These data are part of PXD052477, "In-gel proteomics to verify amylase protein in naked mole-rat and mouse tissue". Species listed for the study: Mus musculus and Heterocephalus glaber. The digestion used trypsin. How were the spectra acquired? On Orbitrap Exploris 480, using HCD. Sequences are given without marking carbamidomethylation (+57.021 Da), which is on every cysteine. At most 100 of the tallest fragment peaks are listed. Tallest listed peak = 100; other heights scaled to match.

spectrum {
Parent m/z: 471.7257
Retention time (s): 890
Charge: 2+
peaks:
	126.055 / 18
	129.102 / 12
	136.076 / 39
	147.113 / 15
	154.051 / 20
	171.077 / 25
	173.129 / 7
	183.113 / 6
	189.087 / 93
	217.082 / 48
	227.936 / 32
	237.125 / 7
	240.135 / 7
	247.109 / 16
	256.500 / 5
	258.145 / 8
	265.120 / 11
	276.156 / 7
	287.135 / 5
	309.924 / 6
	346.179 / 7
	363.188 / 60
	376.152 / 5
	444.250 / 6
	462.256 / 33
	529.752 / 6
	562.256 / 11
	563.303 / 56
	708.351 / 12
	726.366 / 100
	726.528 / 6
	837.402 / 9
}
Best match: SEYTVSEK, confident
Modifications: none; Precursor mass error: +2.8 ppm; Explained intensity: 78%; Bonds covered: 6 of 7; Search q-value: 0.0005; Measured neutral mass: 941.437 Da; Order not fixed by the main ion series: S1-E2
Assigned peaks: 129.102 y1-H2O, 136.076 imm Y, 147.113 y1, 189.087 a2, 217.082 b2, 237.125 int(YT-CO), 247.109 int(YT-H2O), 258.145 y2-H2O, 265.120 int(YT), 276.156 y2, 363.188 y3, 444.250 y4-H2O, 462.256 y4, 562.256 b5-H2O, 563.303 y5, 708.351 y6-H2O, 726.366 y6, 837.402 y7-H2O